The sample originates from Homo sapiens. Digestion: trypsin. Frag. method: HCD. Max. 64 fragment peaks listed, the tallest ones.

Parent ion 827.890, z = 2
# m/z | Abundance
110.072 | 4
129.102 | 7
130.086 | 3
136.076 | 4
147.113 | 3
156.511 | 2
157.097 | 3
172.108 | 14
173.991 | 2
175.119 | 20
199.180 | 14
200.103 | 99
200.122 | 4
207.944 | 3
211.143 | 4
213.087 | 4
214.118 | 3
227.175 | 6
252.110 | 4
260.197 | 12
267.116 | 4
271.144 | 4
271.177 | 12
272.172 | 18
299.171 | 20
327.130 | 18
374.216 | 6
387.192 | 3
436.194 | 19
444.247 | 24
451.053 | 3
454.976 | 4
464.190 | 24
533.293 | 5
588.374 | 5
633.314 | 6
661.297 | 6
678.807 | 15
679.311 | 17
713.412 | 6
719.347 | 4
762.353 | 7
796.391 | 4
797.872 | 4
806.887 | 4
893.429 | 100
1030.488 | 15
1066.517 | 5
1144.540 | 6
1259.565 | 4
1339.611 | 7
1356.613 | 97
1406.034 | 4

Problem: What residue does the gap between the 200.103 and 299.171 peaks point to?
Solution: The separation is 99.068, consistent with valine (V) at residue mass 99.068.

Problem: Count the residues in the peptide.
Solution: The peptide has 15 residues.

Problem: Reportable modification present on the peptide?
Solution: Yes, the peptide is modified: carbamylation on the N-terminus and carbamidomethylation on C10.

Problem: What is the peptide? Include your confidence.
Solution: (+43.01)-GVVPDNHPYC(+57.02)VGAAR
ID confidence: firm

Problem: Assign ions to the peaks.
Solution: 110.07: imm H, 129.10: internal-VG-CO, 136.08: imm Y, 157.10: internal-VG, 172.11: a2, 175.12: y1, 200.10: b2, 213.09: internal-PD, 252.11: internal-NH, 271.18: a3, 299.17: b3, 327.13: internal-PDN, 374.22: y4, 464.19: internal-PDNH, 633.31: y6, 678.81: y12 2+, 679.31: y12 2+ M+1, 719.35: y13-H2O 2+, 762.35: b7, 893.43: y8, 1030.49: y9, 1144.54: y10, 1259.57: y11, 1356.61: y12